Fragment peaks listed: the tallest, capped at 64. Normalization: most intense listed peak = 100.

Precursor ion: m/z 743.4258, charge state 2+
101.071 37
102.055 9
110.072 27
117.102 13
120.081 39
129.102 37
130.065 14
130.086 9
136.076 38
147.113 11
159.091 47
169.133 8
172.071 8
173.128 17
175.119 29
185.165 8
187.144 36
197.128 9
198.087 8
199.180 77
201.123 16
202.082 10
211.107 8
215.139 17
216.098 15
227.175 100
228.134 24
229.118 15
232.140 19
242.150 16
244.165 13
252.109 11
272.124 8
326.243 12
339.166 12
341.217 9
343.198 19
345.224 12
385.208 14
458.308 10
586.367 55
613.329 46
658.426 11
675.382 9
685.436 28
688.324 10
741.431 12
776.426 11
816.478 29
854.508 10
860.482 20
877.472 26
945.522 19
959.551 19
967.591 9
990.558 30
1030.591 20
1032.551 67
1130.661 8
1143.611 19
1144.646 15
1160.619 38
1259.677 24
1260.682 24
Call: ILVQSEMVGAIIGR
Confidence in the match: almost certain, 99%
Modified residues: none
Theoretical neutral mass: 1484.8385 Da
Error: -1.0 ppm
Share of listed intensity explained: 46%
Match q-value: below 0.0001
Source protein: IGF-II mRNA-binding protein, isoform L (Imp, M9NF14)
Position in protein: 147-160
Order taken from the database: G9-A10
Ions assigned: [(101.071, "imm(Q)"), (102.055, "imm(E)"), (175.119, "y1"), (199.180, "a2"), (227.175, "b2"), (228.134, "VGA internal"), (232.140, "y2"), (242.150, "GAI internal"), (326.243, "b3"), (341.217, "LVQ internal"), (345.224, "y3"), (458.308, "y4"), (586.367, "y6"), (685.436, "y7"), (816.478, "y8"), (945.522, "y9"), (1032.551, "y10"), (1160.619, "y11"), (1259.677, "y12"), (1260.682, "y12 isotope")]

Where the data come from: The biological material was derived from Drosophila melanogaster. Protease: trypsin. Spectra were acquired by HCD fragmentation; the instrument was Q Exactive.